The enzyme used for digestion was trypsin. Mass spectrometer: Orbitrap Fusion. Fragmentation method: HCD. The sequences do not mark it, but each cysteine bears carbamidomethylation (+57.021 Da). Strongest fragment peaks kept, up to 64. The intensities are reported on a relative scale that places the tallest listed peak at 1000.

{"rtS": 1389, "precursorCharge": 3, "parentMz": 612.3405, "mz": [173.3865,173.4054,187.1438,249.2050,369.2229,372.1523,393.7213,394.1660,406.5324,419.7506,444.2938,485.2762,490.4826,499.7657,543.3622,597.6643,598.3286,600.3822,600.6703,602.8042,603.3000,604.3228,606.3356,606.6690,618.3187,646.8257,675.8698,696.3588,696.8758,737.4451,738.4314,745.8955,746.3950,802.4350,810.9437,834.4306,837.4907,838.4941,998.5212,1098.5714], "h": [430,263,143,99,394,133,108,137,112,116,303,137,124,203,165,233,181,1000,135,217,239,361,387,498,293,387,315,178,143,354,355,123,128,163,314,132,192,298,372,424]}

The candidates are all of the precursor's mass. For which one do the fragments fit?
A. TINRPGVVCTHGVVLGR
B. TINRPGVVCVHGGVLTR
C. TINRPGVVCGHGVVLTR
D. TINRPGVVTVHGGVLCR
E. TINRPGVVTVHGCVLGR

It is A, TINRPGVVCTHGVVLGR.

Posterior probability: 0.99
Identified fragments: 187.14 (a2), 369.22 (y7++), 419.75 (y8++), 444.29 (y4), 485.28 (b4), 499.77 (y9++), 543.36 (y5), 600.38 (y6), 606.34 (parent-H2O+++), 606.67 (parent-NH3+++), 618.32 (b11++), 646.83 (b12++), 675.87 (y13++), 696.36 (b13++), 737.45 (y7), 738.43 (b7), 745.90 (b14++), 746.40 (b14++ iso1), 802.44 (b15++), 810.94 (y15++), 837.49 (b8), 838.49 (y8), 998.52 (y9), 1098.57 (b10)